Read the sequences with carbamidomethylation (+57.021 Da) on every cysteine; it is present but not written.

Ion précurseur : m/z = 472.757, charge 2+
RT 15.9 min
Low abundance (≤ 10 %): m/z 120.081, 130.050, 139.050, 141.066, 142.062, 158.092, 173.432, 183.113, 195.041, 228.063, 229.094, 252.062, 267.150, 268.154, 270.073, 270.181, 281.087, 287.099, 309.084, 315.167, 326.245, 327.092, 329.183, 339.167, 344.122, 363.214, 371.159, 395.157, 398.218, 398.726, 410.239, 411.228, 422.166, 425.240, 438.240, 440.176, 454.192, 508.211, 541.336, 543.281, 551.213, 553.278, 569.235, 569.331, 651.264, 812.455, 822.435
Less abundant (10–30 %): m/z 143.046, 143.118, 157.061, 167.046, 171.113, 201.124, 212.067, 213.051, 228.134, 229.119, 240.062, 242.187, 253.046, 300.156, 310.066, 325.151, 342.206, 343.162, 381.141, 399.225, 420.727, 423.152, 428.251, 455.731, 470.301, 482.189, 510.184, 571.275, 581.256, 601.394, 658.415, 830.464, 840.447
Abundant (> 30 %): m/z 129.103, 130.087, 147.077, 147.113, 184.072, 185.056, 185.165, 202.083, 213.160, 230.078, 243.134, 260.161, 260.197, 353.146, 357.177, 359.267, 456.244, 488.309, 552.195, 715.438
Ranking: {"NDGGLEVIK": "secure, 99%"}
Elemental formula: C40H69N11O15
Share of listed intensity explained: 44%
Protein match: Glutamine synthetase cytosolic isozyme 1-3 (GLN1-3, Q9LVI8)
Organism: Arabidopsis thaliana
Observed mass: 943.499 Da
Order taken from the database: none
Peak identities:
- 147.113: y1
- 260.197: y2
- 359.267: y3
- 488.309: y4
- 601.394: y5
- 658.415: y6
- 715.438: y7
- 830.464: y8
- 230.078: b2
- 287.099: b3
- 344.122: b4
- 129.103: y1-H2O
- 130.087: y1-NH3
- 242.187: y2-H2O
- 470.301: y4-H2O
- 812.455: y8-H2O
- 212.067: b2-H2O
- 213.051: b2-NH3
- 270.073: b3-NH3
- 327.092: b4-NH3
- 440.176: b5-NH3
- 202.083: a2
- 228.134: internal-GGL
- 300.156: internal-GLE
- 342.206: internal-LEV
- 343.162: internal-DGGL
- 357.177: internal-GGLE
- 399.225: internal-GLEV

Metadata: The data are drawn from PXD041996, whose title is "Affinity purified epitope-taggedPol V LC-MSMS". Sample origin: Arabidopsis thaliana. Experimental condition: strain: T87 cell line; material: cultured cells; genotype: stably expressing 3xFLAG-10xHis-NRPE1 and GFP; extract: anti-FLAG affinity purified Pol V complex; medium: JPL3 medium. Digestion of the proteins employed trypsin. Recorded with HCD fragmentation (instrument: Q Exactive).